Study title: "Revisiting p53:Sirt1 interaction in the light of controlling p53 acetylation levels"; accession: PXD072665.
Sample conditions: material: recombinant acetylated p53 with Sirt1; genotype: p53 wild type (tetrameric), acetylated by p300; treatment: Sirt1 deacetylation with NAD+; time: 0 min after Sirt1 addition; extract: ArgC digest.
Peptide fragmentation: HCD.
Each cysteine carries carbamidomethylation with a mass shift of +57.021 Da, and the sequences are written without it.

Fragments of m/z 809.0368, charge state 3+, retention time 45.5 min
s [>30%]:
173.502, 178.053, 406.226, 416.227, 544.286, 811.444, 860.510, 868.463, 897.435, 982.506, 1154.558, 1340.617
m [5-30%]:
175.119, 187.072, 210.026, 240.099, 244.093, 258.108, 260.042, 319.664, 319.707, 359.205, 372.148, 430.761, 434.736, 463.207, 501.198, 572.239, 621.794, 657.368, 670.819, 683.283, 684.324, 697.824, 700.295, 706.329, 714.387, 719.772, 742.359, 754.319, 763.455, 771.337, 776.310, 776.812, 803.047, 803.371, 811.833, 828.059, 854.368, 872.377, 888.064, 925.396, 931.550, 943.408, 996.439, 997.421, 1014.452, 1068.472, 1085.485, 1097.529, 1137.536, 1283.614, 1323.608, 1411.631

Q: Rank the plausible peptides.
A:
1) GGEQEAQATAAAGEGDNGPGLQGPSR | high

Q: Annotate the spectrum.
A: y1 = 175.119, y3 = 359.205, y4 = 416.227, y5 = 544.286, y6 = 657.368, y7 = 714.387, y8 = 811.444, y8^2 = 406.226, y9 = 868.463, y9^2 = 434.736, y10 = 982.506, y11 = 1097.529, y12 = 1154.558, y13 = 1283.614, y14 = 1340.617, y14^2 = 670.819, y15^2 = 706.329, b3 = 244.093, b4 = 372.148, b5 = 501.198, b6 = 572.239, b7 = 700.295, b8 = 771.337, b9 = 872.377, b10 = 943.408, b11 = 1014.452, b12 = 1085.485, y12-NH3 = 1137.536, y14-NH3 = 1323.608, y15-NH3^2 = 697.824, b9-H2O = 854.368, b10-H2O = 925.396, b11-H2O = 996.439, b11-NH3 = 997.421, b12-NH3 = 1068.472, parent-H2O^3 = 803.047, parent-NH3^3 = 803.371, int(GE) = 187.072, int(EQ-H2O) = 240.099, int(EQ) = 258.108